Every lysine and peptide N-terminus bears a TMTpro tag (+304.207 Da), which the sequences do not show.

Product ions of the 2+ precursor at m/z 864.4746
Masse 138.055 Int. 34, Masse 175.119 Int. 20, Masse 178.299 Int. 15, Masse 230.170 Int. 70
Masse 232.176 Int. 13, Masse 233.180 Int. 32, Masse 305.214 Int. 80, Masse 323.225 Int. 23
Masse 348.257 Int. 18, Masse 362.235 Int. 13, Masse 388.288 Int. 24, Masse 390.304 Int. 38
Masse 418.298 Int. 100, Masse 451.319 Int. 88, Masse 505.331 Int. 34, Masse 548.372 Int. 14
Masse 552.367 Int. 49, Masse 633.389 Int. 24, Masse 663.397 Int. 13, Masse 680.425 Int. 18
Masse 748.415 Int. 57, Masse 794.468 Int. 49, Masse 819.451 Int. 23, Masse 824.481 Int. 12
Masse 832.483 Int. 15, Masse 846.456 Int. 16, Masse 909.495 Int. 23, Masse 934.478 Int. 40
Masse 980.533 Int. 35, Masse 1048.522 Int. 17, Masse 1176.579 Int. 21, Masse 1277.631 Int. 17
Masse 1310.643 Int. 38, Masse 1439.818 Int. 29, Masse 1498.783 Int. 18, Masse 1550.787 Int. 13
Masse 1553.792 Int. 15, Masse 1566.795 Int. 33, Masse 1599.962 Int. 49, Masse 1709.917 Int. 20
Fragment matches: 451.319 = y1+, 552.367 = y2+, 680.425 = y3+, 794.468 = y4+, 909.495 = y5+, 980.533 = y6+, 1310.643 = y9+, 418.298 = b1+, 505.331 = b2+, 633.389 = b3+, 748.415 = b4+, 819.451 = b5+, 934.478 = b6+, 1048.522 = b7+, 1176.579 = b8+, 1277.631 = b9+, 663.397 = y3-NH3+, 390.304 = a1+, 305.214 = whole tag
What it could be:
#1 LSQDADNQTK	very high
Mods: only the fixed ones
Chemical formula: C60[13C]14H124N16[15N]4O26
Monoisotopic mass: 1726.9347 Da
Intensity explained: 61%
Bond coverage: 9 of 9
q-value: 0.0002
From protein: F-box only protein 9 (Fbxo9, Q8BK06)
Residues: 331-340
Neutral mass: 1726.935 Da

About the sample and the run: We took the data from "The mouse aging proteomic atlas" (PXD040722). Taxonomy: Mus musculus. Sample conditions: strain: C57BL/6J; genotype: wild type; mixed in run: ages 6, 15, 24 and 30 months. Proteolysis: trypsin. Recorded on Orbitrap Fusion Lumos.